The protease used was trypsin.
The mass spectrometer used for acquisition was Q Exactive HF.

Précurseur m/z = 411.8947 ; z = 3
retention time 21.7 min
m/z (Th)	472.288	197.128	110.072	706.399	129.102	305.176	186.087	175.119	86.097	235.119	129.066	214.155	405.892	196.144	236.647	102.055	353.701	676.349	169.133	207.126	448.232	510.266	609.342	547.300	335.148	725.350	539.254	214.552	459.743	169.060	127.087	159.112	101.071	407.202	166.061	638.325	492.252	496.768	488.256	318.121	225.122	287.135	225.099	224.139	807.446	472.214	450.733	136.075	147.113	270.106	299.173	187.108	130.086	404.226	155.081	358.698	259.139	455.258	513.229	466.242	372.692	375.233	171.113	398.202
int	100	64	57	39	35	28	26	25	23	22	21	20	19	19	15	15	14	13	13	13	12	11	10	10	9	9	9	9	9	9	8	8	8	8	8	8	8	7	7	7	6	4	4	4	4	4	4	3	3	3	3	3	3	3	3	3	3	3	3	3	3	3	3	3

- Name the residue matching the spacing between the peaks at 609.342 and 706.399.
  Difference 97.057, in line with proline (P) (residue mass 97.053).

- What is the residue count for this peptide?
  It has 11 residues.

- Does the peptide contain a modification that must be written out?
  Negative.

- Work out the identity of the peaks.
  - y1, 175.12
- y3, 375.23
- y4, 472.29
- y4++, 236.65
- y5, 609.34
- y5++, 305.18
- y6, 706.40
- y6++, 353.70
- y7, 807.45
- y7++, 404.23
- y9++, 496.77
- b3, 299.17
- y2-NH3, 259.14
- y4-NH3, 455.26
- y8-NH3++, 459.74
- y9-NH3++, 488.26
- b2-H2O, 224.14
- b2-NH3, 225.12
- b5-H2O, 510.27
- b7-H2O++, 372.69
- a1, 101.07
- a2, 214.16
- parent-H2O+++, 405.89
- internal PV-CO, 169.13
- internal IG, 171.11
- internal GQ, 186.09
- internal PV, 197.13
- internal PH, 235.12
- internal GQT, 287.14
- imm. L/I, 86.10
- imm. H, 110.07

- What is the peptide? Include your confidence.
  QIGQTPHPVTR
Certainty: secure